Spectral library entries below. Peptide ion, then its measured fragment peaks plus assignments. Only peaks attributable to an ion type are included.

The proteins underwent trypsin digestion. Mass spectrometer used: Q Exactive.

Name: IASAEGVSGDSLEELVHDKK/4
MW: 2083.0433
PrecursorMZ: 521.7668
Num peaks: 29
129.102 999 y1-H2O
130.086 202 y1-NH3
147.113 322 y1
157.134 278 a2
185.129 245 b2
187.106 130 y3-NH3^2
226.119 172 GVS-H2O internal
244.130 127 GVS internal
258.108 199 AEG internal
260.088 408 SGD internal
275.208 510 y2
325.187 114 b4-H2O
347.120 143 SGDS internal
352.160 170 VHD internal
381.187 269 HDK internal
390.239 223 y3
501.266 135 a6
509.283 120 y4-H2O
511.250 173 b6-H2O
527.293 625 y4
529.260 162 b6
599.325 167 y10^2
626.367 267 y5
685.353 161 y12^2
728.870 143 y13^2
739.448 254 y6
868.490 255 y7
979.514 133 y8-H2O
997.532 323 y8
ID confidence: confident

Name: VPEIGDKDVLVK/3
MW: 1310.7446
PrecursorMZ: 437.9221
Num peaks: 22
129.102 999 y1-H2O
130.086 392 y1-NH3
147.113 526 y1
169.134 84 a2
197.128 152 b2
228.171 58 y2-H2O
246.181 244 y2
328.185 98 DVL internal
340.186 112 PEI internal
359.265 97 y3
416.179 84 GDKD internal
427.716 61 b8^2
458.333 136 y4
493.796 75 y9^2
512.235 96 PEIGD internal
549.312 61 y10-H2O^2
573.359 119 y5
606.846 55 y11^2
701.459 73 y6
854.432 92 b8
873.506 174 y8
986.577 92 y9
ID confidence: confident